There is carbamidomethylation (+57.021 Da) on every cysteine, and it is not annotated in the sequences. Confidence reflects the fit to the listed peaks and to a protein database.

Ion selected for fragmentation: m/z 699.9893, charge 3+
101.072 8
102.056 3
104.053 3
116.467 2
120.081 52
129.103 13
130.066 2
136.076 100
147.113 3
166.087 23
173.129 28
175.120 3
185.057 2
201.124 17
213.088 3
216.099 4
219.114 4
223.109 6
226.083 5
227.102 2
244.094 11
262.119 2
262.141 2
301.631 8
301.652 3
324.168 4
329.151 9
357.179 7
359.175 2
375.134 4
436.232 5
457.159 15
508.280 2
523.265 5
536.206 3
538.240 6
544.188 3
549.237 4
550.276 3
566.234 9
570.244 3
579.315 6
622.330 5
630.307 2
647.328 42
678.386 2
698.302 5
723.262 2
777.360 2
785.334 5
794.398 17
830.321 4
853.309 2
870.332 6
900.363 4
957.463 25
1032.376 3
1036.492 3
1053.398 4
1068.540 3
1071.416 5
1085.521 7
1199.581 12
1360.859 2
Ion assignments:
mz,ion
136.076,Imm-Y
120.081,Imm-F
647.328,y5
173.129,internal-LS-CO
957.463,y7
794.398,y6
201.124,internal-LS
457.159,internal-PEDD
244.094,b2
101.072,Imm-Q
357.179,b3
1085.521,y8
436.232,y3
698.302,internal-PEDDLQ
226.083,b2-H2O
785.334,b7
324.168,y5++
216.099,a2
900.363,b8
175.120,y1
550.276,y4
570.244,internal-PEDDL
102.056,Imm-E
262.119,internal-NF
630.307,y5-NH3
227.102,internal-PE
359.175,internal-FPN
Peptide matches:
* NELSPEDDLQYFPNFNR | 0.99
Molecular formula: C93H132N24O32
Calculated mass: 2096.9439 Da
Cleavages seen: 11 of 16
Stretches of unproven order: N1-E2, S4-D7, F15-N16

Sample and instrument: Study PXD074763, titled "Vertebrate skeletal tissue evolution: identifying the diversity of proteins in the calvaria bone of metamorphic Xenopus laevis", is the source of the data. Biological source: Xenopus laevis. Proteins were proteolysed with trypsin. MS used: Q Exactive HF-X. Multiply charged fragments may be listed at their singly charged m/z, since the data were charge-deconvoluted.